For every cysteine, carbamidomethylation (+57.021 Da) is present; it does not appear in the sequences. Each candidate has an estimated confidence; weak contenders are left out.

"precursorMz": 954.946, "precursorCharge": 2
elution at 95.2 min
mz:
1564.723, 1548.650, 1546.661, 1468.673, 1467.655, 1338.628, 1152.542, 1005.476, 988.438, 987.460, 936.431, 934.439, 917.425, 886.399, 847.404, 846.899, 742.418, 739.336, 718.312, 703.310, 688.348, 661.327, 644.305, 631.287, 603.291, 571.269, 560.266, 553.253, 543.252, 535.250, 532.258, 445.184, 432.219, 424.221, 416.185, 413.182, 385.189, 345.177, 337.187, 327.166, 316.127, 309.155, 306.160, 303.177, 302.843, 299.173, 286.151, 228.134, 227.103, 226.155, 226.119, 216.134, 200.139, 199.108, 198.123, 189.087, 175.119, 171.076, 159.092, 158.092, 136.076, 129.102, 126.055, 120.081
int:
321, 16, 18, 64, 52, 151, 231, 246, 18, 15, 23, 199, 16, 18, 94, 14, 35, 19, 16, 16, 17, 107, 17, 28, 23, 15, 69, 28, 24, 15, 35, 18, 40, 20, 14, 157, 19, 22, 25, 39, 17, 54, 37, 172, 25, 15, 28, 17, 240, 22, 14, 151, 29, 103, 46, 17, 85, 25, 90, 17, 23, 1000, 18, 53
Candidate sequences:
1. ESKPEWFASWTQEQR	0.99
PTMs: none
Formula: C86H121N23O27
Theoretical neutral mass: 1907.8802 Da
Bond coverage: 11 of 14
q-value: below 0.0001
Source protein: Periplasmic oligopeptide-binding protein OppA (oppA, B4EXB0)
Position in protein: 354-368
Measured neutral mass: 1907.877 Da
Stretches of unproven order: E1-K3, T11-Q12
What each peak is: y1 = 175.119, y2 = 303.177, y3 = 432.219, y5 = 661.327, y6 = 847.404, y7 = 934.439, y8 = 1005.476, y9 = 1152.542, y10 = 1338.628, y11 = 1467.655, y12 = 1564.723, b3 = 345.177, b5 = 571.269, b12++ = 739.336, y1-NH3 = 158.092, y2-NH3 = 286.151, y4-NH3 = 543.252, y5-NH3 = 644.305, y8-H2O = 987.460, y8-NH3 = 988.438, b3-H2O = 327.166, b4-H2O = 424.221, b7-H2O = 886.399, a2 = 189.087, int(SK-H2O) = 198.123, int(PE-CO) = 199.108, int(SK) = 216.134, int(KP) = 226.155, int(PE) = 227.103, int(EW) = 316.127, int(PEW) = 413.182, int(PEWFA) = 631.287, imm F = 120.081, imm W = 159.092

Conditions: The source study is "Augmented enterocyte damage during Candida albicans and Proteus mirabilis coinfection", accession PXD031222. Organisms in this study: Candida albicans and Proteus mirabilis HI4320. Recorded for this sample: strain: HI4320; medium: KBM cell culture medium; treatment: none (unconditioned medium); time: 5 h. Protein cleavage by trypsin. Note that the instrument was Q Exactive HF.